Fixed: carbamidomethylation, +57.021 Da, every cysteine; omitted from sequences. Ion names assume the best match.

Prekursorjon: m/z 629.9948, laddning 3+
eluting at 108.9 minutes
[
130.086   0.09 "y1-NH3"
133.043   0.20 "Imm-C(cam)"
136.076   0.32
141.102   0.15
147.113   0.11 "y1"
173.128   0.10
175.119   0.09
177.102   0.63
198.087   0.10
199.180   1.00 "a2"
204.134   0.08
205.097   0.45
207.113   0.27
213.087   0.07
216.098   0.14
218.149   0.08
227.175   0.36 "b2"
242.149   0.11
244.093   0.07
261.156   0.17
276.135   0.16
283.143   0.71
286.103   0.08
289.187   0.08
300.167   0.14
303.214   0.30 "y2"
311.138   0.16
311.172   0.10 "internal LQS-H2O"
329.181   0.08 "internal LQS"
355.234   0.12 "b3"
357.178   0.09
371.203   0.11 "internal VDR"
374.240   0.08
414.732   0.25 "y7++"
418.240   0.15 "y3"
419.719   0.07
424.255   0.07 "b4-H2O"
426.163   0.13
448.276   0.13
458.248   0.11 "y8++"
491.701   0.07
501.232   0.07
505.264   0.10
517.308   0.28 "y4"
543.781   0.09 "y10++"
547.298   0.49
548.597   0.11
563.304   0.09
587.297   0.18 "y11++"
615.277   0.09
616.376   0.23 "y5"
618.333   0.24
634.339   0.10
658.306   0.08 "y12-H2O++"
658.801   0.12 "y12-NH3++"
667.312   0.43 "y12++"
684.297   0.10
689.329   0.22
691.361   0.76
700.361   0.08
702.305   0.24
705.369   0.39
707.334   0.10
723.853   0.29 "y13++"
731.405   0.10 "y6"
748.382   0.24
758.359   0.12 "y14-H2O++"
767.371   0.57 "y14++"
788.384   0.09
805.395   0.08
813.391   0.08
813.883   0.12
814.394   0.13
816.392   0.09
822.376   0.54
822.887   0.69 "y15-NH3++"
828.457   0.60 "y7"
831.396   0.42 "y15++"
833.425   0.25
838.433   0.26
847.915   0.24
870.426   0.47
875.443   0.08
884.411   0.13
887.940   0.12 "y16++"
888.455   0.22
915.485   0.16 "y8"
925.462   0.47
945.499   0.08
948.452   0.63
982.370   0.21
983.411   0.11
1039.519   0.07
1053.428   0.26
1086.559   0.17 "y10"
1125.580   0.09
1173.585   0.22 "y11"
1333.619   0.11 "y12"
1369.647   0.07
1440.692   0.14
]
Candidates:
1. LLQSLCSGNSPDVVDRK 90%
Formula: C78H134N24O28S
Calculated monoisotopic mass: 1886.9520 Da
Explained intensity: 38%
Cleavages seen: 15 of 16
Precursor neutral mass: 1886.963 Da
Order taken from the database: G8-N9

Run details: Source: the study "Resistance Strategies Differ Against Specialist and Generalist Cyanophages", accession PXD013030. Sample details: organism: Synechococcus; treatment: cyanophage infection. Digestion protease: trypsin. Which instrument and fragmentation? Q Exactive and HCD.